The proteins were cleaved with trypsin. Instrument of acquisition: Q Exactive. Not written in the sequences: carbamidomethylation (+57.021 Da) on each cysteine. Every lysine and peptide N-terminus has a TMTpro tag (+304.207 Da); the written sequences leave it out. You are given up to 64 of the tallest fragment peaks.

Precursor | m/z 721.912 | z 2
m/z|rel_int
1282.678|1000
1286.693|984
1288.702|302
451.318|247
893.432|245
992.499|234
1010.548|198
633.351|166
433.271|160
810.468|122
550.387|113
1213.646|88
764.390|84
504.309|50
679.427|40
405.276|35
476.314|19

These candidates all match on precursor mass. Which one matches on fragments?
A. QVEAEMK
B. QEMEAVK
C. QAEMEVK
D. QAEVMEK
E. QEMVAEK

Pick C, QAEMEVK. In terms of matched b and y ions, the counts are 4 for A, 6 for B, 11 for C, 7 for D and 4 for E.

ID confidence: near certain
Identified fragments: a1 (405.276); b1 (433.271); y1 (451.318); a2 (476.314); b2 (504.309); y2 (550.387); b3 (633.351); y3 (679.427); b4 (764.390); y4 (810.468); b5 (893.432); b6 (992.499); y6 (1010.548)